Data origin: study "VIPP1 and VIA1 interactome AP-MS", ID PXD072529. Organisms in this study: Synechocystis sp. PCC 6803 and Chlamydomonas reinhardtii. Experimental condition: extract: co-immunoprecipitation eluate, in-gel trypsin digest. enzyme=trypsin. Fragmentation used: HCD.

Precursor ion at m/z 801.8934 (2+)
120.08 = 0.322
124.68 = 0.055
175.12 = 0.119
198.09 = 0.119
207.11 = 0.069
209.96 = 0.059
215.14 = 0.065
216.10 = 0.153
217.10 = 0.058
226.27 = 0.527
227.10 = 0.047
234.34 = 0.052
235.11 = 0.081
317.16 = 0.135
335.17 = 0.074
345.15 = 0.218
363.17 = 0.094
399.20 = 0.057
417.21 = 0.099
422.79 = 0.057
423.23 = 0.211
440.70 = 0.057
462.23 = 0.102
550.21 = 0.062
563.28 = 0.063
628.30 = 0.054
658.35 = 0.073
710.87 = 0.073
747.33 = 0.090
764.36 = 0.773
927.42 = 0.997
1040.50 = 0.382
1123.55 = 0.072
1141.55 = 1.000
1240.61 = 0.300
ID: GASFVTLYPEDTFR
Reliability: secure
Modified residues: none
Molecular formula: C74H107N17O23
Theoretical neutral mass: 1601.7726 Da
Matched intensity: 81%
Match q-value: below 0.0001
Source protein: UDP-3-O-acyl-N-acetylglucosamine deacetylase (CHLRE_16g653350v5, A0A2K3CSZ9)
Species: Chlamydomonas reinhardtii
Precursor neutral mass: 1601.772 Da
Fragment annotation: 120.08 imm(F), 175.12 y1, 198.09 b3-H2O, 207.11 internal SF-CO, 215.14 internal TL, 216.10 b3, 217.10 internal SF-H2O, 227.10 internal PE, 235.11 internal SF, 335.17 a4, 345.15 b4-H2O, 363.17 b4, 423.23 y3, 462.23 b5, 563.28 b6, 658.35 b7-H2O, 747.33 y6-NH3, 764.36 y6, 927.42 y7, 1040.50 y8, 1123.55 y9-H2O, 1141.55 y9, 1240.61 y10